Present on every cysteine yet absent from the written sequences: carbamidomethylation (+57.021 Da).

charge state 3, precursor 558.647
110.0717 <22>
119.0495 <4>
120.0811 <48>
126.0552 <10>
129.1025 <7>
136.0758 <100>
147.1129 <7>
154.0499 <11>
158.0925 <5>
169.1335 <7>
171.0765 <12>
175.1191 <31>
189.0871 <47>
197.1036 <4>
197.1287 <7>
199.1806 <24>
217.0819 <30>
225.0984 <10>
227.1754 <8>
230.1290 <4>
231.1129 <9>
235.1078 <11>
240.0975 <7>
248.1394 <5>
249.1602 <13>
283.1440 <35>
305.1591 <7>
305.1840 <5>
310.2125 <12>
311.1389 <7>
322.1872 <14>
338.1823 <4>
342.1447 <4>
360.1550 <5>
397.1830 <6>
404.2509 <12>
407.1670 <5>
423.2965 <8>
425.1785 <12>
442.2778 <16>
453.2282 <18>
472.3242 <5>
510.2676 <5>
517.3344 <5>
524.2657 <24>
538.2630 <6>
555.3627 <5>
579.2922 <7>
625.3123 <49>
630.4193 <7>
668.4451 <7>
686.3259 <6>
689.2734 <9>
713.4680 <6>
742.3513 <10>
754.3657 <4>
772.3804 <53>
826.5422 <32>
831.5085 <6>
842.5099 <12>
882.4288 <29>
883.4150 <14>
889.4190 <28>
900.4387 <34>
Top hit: YFAESHIPVLIVGTK (almost certain)
Modifications: none | Elemental formula: C80H124N18O21 | Calculated monoisotopic mass: 1672.9188 Da | Explained intensity: 33% | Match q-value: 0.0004 | Residues the ladder does not order: Y1-F2, A3-I7, P8-V9, G13-T14
Fragment annotation: [(136.0758, "imm Y"), (120.0811, "imm F"), (283.1440, "a2"), (826.5422, "y8"), (110.0717, "imm H"), (425.1785, "int AESH"), (310.2125, "int IPV"), (404.2509, "y4"), (423.2965, "int IPVL"), (630.4193, "y6"), (147.1129, "y1"), (311.1389, "b2"), (129.1025, "y1-H2O"), (305.1840, "y3"), (517.3344, "y5"), (338.1823, "int SHI")]

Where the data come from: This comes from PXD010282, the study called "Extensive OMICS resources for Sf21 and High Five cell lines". The study's record names Spodoptera frugiperda and Trichoplusia ni. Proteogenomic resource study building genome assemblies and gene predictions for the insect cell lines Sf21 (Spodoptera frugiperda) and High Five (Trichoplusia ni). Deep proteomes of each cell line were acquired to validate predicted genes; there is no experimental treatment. Sample conditions: strain: Sf21; material: cells; extract: tryptic peptides, high pH reversed-phase prefractionated; method: MaxQuant Andromeda peak list, HCD FTMS. Digestion enzyme: trypsin. Charge deconvolution was applied to those fragments whose charge was readable.